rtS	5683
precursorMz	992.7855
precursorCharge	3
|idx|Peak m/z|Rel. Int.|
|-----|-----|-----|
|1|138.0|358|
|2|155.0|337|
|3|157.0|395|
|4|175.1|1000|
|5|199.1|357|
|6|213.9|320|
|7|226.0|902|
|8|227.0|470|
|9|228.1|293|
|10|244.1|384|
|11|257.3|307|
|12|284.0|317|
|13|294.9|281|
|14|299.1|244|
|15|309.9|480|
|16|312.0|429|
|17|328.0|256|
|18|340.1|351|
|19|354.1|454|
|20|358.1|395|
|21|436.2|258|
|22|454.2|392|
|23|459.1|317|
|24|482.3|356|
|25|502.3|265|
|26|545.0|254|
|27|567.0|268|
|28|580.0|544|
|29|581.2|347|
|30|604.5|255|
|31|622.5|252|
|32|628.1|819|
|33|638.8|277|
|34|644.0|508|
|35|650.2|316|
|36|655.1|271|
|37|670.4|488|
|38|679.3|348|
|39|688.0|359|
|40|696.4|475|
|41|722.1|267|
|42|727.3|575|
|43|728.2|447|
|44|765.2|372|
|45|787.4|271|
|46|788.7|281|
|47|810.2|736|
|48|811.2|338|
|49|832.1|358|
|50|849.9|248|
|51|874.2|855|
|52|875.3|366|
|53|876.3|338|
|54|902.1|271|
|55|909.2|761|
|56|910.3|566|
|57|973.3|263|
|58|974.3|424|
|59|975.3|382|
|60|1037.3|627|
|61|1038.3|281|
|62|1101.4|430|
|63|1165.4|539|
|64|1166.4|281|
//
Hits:
- SGSSGPETFNVGSMPSPQQQVM[Oxidation]VGQMHR (75%)
- SGSSGPETFNVGSMPSPQQQVMVGQM[Oxidation]HR (15%)
From protein: Talin-2 (TLN2, Q9Y4G6); Protein positions: 458-485
Fragment assignments, assuming the first: y1 = 175.1, y2-NH3 = 294.9, y2 = 312.0, b13^2 = 604.5, y5 = 628.1, y17^3 = 638.8, y6 = 727.3, b17^2 = 810.2, y7 = 874.2, y7+i = 875.3, y8 = 973.3, y9 = 1101.4

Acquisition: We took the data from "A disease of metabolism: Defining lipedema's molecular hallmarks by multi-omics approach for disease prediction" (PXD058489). Source species: Homo sapiens. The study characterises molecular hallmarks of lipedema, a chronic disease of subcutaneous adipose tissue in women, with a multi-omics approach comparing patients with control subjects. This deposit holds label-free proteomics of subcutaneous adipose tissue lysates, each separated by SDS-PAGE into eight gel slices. Conditions of this sample: run type: fraction series; material: subcutaneous adipose tissue; fraction: gel slice 1. Protease used: trypsin. The peptides were measured on Orbitrap Fusion Lumos. Fragment tolerance: 0.5 m/z.